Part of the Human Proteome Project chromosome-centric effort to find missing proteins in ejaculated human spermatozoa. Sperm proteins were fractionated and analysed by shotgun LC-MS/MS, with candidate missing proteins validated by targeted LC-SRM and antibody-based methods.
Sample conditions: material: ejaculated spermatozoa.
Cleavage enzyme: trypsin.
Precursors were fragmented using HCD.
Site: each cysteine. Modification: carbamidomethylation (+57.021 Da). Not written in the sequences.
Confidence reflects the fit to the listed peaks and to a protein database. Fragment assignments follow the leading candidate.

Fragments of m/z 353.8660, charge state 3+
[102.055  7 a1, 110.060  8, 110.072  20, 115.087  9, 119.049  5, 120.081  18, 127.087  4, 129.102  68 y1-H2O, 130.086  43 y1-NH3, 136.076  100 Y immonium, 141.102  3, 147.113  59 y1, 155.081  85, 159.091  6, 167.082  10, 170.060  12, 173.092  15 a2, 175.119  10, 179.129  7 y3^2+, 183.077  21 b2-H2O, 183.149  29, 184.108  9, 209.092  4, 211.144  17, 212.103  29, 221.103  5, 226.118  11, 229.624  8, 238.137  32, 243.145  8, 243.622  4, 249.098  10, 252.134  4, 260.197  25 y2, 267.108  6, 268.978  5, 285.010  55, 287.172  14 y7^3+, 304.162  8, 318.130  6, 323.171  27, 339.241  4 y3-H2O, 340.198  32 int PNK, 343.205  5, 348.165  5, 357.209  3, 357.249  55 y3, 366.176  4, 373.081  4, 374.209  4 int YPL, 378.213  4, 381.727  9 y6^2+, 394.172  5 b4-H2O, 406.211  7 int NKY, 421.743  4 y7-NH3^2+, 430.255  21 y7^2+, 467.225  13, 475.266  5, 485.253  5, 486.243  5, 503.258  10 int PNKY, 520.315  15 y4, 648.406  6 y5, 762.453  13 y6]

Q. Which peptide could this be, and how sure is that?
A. EAPNKYPLK (confidence 0.99)